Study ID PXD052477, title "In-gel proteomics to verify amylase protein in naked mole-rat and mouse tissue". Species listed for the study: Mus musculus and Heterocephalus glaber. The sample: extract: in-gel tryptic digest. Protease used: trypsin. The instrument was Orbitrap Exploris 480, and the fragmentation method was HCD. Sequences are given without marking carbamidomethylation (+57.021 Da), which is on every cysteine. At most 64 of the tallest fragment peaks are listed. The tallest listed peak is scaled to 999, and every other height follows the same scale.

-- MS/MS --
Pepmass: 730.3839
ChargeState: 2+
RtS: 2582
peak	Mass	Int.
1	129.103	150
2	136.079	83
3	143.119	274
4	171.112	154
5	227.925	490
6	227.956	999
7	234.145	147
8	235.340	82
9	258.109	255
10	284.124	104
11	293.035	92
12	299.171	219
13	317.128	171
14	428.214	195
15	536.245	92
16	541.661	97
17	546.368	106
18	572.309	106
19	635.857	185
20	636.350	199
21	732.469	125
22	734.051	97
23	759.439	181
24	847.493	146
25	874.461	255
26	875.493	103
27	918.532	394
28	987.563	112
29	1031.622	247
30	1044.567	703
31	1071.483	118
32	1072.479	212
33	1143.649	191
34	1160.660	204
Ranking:
  GMQVGIDTLEIQR, near certain
Mass error: +2.2 ppm
Explained intensity: 23%
Cleavages seen: 5 of 12
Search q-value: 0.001
Neutral mass: 1458.753 Da
Ions assigned: 317.128: b3+, 636.350: y11++, 759.439: y6+, 874.461: y7+, 1044.567: y9+, 1143.649: y10+